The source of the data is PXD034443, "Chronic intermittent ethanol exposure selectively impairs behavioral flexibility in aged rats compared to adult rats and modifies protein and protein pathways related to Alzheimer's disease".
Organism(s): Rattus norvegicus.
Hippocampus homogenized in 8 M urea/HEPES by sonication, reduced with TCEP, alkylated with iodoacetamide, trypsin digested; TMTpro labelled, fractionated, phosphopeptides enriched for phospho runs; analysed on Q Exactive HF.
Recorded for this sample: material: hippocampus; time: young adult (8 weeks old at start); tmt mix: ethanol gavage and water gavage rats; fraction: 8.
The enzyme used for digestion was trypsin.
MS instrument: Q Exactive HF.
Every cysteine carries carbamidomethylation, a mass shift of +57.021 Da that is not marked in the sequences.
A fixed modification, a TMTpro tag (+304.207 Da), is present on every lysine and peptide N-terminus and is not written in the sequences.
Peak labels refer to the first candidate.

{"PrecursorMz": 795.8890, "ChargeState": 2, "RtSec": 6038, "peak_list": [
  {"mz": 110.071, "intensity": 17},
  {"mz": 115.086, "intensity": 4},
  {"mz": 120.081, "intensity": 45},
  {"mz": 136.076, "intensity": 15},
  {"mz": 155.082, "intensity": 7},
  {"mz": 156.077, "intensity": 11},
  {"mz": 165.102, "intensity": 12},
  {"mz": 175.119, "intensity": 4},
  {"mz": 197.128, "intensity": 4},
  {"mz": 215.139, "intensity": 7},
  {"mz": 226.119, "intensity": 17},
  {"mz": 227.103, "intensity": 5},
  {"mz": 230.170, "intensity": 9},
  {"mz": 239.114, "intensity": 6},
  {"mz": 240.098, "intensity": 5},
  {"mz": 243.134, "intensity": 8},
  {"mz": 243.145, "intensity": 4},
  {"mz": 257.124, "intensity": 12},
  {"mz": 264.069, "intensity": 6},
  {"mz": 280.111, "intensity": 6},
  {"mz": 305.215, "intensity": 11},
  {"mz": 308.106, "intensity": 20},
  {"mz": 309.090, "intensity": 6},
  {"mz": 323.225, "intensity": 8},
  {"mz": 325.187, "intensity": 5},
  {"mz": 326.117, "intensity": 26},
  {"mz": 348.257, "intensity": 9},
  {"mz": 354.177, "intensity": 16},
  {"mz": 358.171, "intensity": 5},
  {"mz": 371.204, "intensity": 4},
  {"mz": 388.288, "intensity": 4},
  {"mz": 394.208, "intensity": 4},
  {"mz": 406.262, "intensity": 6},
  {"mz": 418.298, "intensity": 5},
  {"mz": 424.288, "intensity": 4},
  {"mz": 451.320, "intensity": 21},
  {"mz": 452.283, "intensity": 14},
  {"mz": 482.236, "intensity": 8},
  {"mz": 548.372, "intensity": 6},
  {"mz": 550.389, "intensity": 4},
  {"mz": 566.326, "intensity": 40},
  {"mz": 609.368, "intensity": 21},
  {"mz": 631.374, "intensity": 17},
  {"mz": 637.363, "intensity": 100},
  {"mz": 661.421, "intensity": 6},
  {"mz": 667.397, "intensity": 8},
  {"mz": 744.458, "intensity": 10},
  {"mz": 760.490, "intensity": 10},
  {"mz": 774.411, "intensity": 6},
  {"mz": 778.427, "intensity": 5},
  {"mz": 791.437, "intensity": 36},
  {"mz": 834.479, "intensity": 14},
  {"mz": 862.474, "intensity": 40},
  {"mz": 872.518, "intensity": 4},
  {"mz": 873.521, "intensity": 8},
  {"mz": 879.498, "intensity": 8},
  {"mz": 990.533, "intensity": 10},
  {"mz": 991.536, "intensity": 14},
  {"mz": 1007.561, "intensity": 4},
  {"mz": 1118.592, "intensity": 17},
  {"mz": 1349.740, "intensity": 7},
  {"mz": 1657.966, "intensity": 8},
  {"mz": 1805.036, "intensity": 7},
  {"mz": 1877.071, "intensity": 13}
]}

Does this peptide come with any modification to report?
No, nothing to report.

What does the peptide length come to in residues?
11 residues long.

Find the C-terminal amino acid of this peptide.
That is phenylalanine (F).

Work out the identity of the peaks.
326.117 y2, 452.283 b1, 566.326 b2, 637.363 b3, 791.437 b5, 862.474 b6, 990.533 b7, 1118.592 b8, 308.106 y2-H2O, 774.411 b5-NH3, 424.288 a1, 609.368 a3, 834.479 a6, 155.082 int(PG), 226.119 int(APG), 257.124 int(QQ), 354.177 int(PGAQ), 482.236 int(PGAQQ), 120.081 F immonium, 305.215 intact tag

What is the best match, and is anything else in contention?
1. FNAPGAQQFCF	firm, 99%

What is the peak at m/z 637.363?
Peak m/z 637.363 -> b3: the first 3 residues (FNA), charge 1+.

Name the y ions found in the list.
y2.

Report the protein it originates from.
Chromodomain-helicase-DNA-binding protein 5 (Chd5, D3ZD32), residues 1084 to 1094 (other genes whose proteins hold it: 5).